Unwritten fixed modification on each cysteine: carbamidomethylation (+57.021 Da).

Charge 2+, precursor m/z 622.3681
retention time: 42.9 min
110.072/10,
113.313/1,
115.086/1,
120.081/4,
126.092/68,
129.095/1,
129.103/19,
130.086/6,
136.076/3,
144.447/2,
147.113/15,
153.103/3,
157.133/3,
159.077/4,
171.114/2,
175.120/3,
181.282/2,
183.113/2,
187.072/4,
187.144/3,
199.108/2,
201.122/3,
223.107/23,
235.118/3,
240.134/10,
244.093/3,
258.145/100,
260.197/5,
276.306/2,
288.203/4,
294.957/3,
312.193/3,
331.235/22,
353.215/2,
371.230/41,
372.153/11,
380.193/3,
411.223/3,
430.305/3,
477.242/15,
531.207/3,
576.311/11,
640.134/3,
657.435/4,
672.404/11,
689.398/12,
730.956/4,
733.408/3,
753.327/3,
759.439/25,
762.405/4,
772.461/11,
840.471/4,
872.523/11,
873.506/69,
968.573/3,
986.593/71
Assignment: (+42.01)-SKLTDNLVALK (confidence 98%)
Modifications: acetylation on the N-terminus; Calculated monoisotopic mass: 1242.7184 Da; Bond coverage: 8 of 10; Protein: Cyclin-dependent kinase 16 (CDK16, Q00536); Protein positions: 184-194; Protein's organism: Homo sapiens; Observed mass: 1242.722 Da
Peak labels:
110.072/10 <none>,
113.313/1 <none>,
115.086/1 <none>,
120.081/4 <none>,
126.092/68 <none>,
129.095/1 <none>,
129.103/19 <y1-H2O>,
130.086/6 <y1-NH3>,
136.076/3 <none>,
144.447/2 <none>,
147.113/15 <y1>,
153.103/3 <none>,
157.133/3 <none>,
159.077/4 <none>,
171.114/2 <int(VA)>,
175.120/3 <none>,
181.282/2 <none>,
183.113/2 <none>,
187.072/4 <none>,
187.144/3 <none>,
199.108/2 <none>,
201.122/3 <none>,
223.107/23 <none>,
235.118/3 <none>,
240.134/10 <b2-H2O>,
244.093/3 <none>,
258.145/100 <b2>,
260.197/5 <y2>,
276.306/2 <none>,
288.203/4 <none>,
294.957/3 <none>,
312.193/3 <none>,
331.235/22 <y3>,
353.215/2 <b3-H2O>,
371.230/41 <b3>,
372.153/11 <none>,
380.193/3 <none>,
411.223/3 <none>,
430.305/3 <y4>,
477.242/15 <none>,
531.207/3 <none>,
576.311/11 <none>,
640.134/3 <none>,
657.435/4 <y6>,
672.404/11 <none>,
689.398/12 <none>,
730.956/4 <none>,
733.408/3 <none>,
753.327/3 <none>,
759.439/25 <none>,
762.405/4 <none>,
772.461/11 <y7>,
840.471/4 <none>,
872.523/11 <none>,
873.506/69 <y8>,
968.573/3 <y9-H2O>,
986.593/71 <y9>

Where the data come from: Sample from Homo sapiens. The sample was digested using trypsin. These are HCD spectra.